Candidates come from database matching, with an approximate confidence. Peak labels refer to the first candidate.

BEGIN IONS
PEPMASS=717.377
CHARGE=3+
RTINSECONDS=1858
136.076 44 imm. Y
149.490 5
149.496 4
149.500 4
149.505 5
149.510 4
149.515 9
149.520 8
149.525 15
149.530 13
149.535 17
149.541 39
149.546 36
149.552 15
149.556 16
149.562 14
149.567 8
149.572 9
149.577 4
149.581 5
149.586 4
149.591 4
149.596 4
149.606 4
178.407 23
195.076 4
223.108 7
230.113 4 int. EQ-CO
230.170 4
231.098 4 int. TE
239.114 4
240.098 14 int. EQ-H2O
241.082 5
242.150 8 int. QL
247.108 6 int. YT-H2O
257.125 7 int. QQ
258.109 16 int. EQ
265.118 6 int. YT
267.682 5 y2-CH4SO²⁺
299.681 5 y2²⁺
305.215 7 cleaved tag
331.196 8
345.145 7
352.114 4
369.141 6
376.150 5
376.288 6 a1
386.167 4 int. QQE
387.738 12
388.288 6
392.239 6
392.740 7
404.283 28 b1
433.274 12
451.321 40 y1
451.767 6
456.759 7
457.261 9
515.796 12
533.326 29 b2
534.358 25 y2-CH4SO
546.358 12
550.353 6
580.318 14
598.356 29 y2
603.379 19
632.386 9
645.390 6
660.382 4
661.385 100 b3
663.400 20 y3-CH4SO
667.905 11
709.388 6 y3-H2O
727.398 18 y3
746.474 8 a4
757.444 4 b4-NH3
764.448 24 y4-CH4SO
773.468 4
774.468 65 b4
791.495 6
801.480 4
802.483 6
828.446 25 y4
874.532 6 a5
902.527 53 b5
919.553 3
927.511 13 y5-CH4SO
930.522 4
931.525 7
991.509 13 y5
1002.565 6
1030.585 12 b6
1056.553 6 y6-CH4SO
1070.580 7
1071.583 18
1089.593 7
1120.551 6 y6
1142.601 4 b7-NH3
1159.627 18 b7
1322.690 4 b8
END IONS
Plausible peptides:
1. (tmtpro)-VEQLQQEYTEM(ox)K(tmtpro) - 0.90
Elemental formula: C81[13C]14H154N18[15N]4O31S; Calculated monoisotopic mass: 2149.1222 Da; Explained intensity: 56%; Bond coverage: 11 of 11; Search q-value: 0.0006; Neutral mass: 2149.109 Da

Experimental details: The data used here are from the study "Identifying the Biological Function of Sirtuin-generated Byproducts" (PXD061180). Taxon: Homo sapiens. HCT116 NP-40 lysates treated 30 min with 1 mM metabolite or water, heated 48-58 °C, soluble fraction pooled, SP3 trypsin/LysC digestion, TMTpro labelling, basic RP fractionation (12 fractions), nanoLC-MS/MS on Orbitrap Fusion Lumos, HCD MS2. The sample: strain: HCT116; material: cell lysate; extract: soluble fraction after 48-58 °C heat gradient; multiplexed treatments: water control, O-acetyl-ADP-ribose, ADP-ribose, nicotinamide, NAD, AMP (1 mM each). Proteolysis was carried out with trypsin. The spectra come from Orbitrap Fusion Lumos, and fragmentation was by HCD.